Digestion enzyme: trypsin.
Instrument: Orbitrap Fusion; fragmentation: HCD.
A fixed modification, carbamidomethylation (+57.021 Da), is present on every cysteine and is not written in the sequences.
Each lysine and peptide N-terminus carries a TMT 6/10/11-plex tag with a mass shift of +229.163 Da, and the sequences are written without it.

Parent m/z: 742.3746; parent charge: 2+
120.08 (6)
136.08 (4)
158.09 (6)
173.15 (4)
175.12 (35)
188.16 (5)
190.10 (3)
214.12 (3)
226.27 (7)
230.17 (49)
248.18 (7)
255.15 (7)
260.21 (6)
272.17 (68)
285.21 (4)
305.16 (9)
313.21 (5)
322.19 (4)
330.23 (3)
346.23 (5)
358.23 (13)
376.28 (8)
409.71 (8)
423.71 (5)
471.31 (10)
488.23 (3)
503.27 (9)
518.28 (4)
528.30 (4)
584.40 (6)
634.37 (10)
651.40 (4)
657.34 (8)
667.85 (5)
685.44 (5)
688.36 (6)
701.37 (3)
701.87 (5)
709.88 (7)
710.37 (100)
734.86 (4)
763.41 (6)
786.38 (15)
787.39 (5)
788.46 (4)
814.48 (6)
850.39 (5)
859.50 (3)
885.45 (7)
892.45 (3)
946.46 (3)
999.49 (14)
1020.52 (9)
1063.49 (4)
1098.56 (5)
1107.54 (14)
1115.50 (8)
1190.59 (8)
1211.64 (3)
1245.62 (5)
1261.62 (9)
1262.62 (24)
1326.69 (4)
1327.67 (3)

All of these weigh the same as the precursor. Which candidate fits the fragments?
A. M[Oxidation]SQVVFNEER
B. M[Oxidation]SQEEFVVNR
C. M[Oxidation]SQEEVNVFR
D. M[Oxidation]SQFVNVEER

Candidate C: M[Oxidation]SQEEVNVFR.

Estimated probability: 99%
Fragment assignments:
imm. F: 120.08
y1-NH3: 158.09
y1: 175.12
whole tag: 230.17
y2-NH3: 305.16
y2: 322.19
y4-NH3: 518.28
b3-CH4SO: 528.30
y5: 634.37
b4-CH4SO: 657.34
prec-CH4SO²⁺: 710.37
y6: 763.41
b5: 850.39
b6-CH4SO: 885.45
y7: 892.45
b7-CH4SO: 999.49
y8: 1020.52
b7: 1063.49
b8-CH4SO: 1098.56
y9: 1107.54